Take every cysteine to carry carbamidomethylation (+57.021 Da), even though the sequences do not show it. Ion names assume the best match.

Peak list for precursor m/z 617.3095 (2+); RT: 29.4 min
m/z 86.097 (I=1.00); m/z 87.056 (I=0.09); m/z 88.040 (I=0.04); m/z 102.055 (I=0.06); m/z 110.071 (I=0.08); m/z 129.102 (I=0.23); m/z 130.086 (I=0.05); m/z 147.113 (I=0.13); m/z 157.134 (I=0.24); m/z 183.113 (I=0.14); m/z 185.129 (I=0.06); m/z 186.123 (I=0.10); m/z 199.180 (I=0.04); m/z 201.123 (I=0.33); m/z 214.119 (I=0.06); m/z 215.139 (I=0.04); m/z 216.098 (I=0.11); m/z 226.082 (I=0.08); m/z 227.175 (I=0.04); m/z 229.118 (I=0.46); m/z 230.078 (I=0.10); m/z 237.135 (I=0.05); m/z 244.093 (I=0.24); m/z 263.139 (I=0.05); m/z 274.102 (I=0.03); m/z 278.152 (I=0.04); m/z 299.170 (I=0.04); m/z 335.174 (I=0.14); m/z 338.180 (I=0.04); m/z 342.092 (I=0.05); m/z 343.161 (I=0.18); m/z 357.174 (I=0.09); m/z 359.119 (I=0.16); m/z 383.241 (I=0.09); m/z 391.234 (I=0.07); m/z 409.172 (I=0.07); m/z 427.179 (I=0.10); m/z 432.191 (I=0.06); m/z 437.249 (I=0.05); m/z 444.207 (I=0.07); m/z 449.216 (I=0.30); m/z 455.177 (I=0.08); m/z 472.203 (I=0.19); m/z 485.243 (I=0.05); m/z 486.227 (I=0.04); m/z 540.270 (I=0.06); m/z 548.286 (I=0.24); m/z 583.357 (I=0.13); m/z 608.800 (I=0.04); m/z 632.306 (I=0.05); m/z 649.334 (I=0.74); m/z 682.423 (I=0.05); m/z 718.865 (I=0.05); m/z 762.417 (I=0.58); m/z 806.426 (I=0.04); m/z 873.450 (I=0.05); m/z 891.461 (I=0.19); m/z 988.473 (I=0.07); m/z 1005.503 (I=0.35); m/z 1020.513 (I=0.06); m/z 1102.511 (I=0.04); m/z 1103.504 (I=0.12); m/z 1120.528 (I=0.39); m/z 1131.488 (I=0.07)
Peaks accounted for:
147.11 y1
278.15 y2
335.17 y3
449.22 y4
548.29 y5
649.33 y6
762.42 y7
891.46 y8
1005.50 y9
1120.53 y10
229.12 b2
343.16 b3
472.20 b4
129.10 y1-H2O
130.09 y1-NH3
432.19 y4-NH3
632.31 y6-NH3
873.45 y8-H2O
988.47 y9-NH3
1102.51 y10-H2O
1103.50 y10-NH3
455.18 b4-NH3
201.12 a2
444.21 a4
608.80 precursor-NH3++
186.12 internal VN-CO
214.12 internal VN
215.14 internal LT
216.10 internal NE-CO
226.08 internal NE-H2O
230.08 internal DN
244.09 internal NE
357.17 internal NEL
359.12 internal DNE
86.10 immonium L/I
87.06 immonium N
88.04 immonium D
102.06 immonium E
First choice: IDNELTVNGMK [very high]
Matched intensity: 81%
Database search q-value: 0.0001
Order not shown by the fragments: none
Likely co-fragmented peptide: AINIHGTVDDEVTVHVK [z=3] - b2 185.13, b3 299.17, y3 383.24, y5 583.36, y6 682.42

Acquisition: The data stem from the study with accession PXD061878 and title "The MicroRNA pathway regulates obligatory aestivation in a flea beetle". The biological source of the sample is Psylliodes chrysocephalus. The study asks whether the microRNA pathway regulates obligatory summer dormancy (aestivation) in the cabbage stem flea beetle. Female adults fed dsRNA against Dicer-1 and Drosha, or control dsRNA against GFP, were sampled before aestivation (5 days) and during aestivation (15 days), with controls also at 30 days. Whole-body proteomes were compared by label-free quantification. Experimental condition: material: whole body, adult females (pool of 4). Proteins were cut into peptides with trypsin. Which instrument and fragmentation? Q Exactive and HCD.